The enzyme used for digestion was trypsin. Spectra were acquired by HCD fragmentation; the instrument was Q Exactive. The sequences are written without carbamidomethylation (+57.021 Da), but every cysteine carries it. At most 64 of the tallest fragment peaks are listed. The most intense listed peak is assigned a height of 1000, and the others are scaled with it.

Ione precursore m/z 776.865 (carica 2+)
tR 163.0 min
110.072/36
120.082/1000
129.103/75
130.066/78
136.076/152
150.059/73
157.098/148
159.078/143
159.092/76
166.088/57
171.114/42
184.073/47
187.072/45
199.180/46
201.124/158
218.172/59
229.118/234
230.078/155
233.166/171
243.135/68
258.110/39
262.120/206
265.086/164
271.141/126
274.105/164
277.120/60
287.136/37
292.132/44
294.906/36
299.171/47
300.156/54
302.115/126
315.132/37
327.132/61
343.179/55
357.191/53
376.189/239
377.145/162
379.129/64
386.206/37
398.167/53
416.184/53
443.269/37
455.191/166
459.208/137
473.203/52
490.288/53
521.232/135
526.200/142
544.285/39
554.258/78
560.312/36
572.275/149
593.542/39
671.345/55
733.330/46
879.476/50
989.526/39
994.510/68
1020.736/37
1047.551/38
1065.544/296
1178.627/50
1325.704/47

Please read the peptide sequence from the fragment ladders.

Taking the precursor at m/z 776.865 with its charge of 2+, we get a neutral mass of 1551.715 Da.

y series from the C-terminal end, starting value H2O + H+ (19.018):
y1 150.059: +131.041 = M
y2 265.086: +115.027 = D
y3 379.129: +114.043 = N
y4 526.200: +147.071 = F
From the final y ion to the whole peptide (MH+): 1026.52 = a gap of unknown composition

Here is the b series, read from the N-terminus and starting from a proton (1.007):
b2 159.078: +158.071 = maybe A + S, or G + T; order not shown
b3 274.105: +115.027 = D
b5 416.184: +142.079 = possibly A + A
b6 473.203: +57.019 = G
b7 572.275: +99.072 = V
b8 671.345: +99.070 = V

The complement of y 526.200 lies 356.18 from b 671.345: a gap of unknown composition

Together the steps give <gap 158.071>D<gap 142.079>GVV<gap 356.18>FNDM, with each open stretch written as its mass.

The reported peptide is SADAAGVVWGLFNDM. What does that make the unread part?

Gap 158.071 -> SA (158.069)
Gap 142.079 -> AA (142.074)
Gap 356.18 -> WGL (356.185)
The whole peptide comes to 1551.703 Da, against 1551.715 measured.

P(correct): 0.99
Annotation: F immonium = 120.082, b6-H2O = 455.191, y2 = 265.086, b3 = 274.105, internal FND = 377.145, b7 = 572.275, b2 = 159.078, y4 = 526.200, b7-H2O = 554.258, W immonium = 159.092, y1 = 150.059, y3 = 379.129, b4-H2O = 327.132, b8 = 671.345, internal VWG = 343.179, b5 = 416.184, b5-H2O = 398.167, internal WGL = 357.191, b6 = 473.203, internal AAGV = 299.171, internal ADA = 258.110, internal DAAG = 315.132